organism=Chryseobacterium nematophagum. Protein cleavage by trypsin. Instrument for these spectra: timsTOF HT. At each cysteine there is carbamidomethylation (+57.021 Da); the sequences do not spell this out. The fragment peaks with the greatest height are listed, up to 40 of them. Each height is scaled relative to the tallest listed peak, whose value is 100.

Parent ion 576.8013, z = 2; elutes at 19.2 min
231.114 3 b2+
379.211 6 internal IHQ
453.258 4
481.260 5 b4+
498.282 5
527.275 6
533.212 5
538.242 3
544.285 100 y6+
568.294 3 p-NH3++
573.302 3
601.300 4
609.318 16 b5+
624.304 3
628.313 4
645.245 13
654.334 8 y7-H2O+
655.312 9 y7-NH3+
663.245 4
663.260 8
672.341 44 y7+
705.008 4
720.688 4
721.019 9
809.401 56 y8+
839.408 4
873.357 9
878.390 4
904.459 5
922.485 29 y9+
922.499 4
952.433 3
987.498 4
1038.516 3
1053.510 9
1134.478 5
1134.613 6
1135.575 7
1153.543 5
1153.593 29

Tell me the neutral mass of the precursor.
1151.588 Da. Working: subtract the proton mass 1.00728 from the m/z, then multiply by 2.

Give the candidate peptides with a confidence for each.
  VMIHQPSGGAR, probability 99%

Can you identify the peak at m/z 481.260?
For m/z 481.260, the assignment is b4+: the first 4 residues (VMIH), charge 1+.